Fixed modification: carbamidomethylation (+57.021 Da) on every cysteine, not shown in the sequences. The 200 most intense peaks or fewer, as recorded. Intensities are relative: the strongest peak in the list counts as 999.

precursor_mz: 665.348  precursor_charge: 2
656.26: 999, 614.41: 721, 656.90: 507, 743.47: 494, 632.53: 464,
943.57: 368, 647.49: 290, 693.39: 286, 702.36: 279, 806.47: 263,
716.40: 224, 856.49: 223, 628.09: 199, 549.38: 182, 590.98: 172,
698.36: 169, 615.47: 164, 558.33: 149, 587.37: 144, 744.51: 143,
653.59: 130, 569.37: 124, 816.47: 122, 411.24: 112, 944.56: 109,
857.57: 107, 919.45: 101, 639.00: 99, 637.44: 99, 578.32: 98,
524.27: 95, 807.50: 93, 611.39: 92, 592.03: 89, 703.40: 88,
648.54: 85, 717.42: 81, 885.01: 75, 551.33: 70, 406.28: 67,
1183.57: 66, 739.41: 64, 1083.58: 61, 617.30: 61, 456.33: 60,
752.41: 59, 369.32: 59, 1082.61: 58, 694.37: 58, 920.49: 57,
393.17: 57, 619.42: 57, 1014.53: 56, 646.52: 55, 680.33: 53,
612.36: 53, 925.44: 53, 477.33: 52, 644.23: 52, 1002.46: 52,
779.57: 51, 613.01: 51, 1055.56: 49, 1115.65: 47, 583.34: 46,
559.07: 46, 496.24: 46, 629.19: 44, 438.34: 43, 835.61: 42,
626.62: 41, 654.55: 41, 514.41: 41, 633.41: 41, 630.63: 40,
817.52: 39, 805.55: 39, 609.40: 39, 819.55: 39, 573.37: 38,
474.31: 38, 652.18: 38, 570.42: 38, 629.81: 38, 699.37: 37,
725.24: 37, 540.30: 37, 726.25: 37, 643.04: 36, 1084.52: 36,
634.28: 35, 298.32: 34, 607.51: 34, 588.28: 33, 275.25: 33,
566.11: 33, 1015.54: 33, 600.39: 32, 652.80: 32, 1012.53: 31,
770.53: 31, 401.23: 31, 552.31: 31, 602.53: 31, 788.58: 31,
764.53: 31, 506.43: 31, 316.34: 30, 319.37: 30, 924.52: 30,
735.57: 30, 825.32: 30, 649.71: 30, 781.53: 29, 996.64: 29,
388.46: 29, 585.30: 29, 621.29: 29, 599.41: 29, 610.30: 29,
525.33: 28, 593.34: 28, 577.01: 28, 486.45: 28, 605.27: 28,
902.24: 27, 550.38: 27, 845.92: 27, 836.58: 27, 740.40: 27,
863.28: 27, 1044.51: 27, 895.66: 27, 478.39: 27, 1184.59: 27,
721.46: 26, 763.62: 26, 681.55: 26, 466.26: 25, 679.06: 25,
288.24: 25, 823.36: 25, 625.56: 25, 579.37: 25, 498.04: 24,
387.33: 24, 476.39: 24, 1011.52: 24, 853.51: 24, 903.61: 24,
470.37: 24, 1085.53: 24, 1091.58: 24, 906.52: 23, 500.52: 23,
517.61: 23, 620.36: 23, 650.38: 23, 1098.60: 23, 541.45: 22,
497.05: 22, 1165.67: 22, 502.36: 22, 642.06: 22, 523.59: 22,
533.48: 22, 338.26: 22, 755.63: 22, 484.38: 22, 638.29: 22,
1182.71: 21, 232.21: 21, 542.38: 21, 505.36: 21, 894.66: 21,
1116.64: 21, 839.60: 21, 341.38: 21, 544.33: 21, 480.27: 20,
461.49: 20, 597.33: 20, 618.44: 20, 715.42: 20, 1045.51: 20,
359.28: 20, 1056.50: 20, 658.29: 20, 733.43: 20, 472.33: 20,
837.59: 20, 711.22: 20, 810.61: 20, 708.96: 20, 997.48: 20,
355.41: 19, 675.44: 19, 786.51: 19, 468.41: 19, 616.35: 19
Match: VDTASLEPEIQK
Confidence in the match: near certain
Other candidates: none close
Elemental formula: C57H96N14O22
Explained intensity: 36%
Neutral mass: 1328.681 Da
Peaks accounted for:
275.25	y2
614.41	y5
743.47	y6
856.49	y7
943.57	y8
1115.65	y10
558.33	y10²⁺
387.33	b4
474.31	b5
587.37	b6
716.40	b7
1055.56	b10
549.38	y10-H2O²⁺
569.37	b6-H2O
698.36	b7-H2O
924.52	b9-H2O
1165.67	b11-H2O
288.24	a3
359.28	a4
656.26	precursor-H2O²⁺
570.42	b6-H2O+i
588.28	b6+i
615.47	y5+i
699.37	b7-H2O+i
717.42	b7+i
744.51	y6+i
857.57	y7+i
944.56	y8+i
1056.50	b10+i
1116.64	y10+i

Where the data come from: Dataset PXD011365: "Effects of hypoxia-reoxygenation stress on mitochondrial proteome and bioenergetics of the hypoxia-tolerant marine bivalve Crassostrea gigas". Sample source (organism): Magallana gigas. Digest: trypsin. MS2 resolution: low (0.5 m/z tolerance).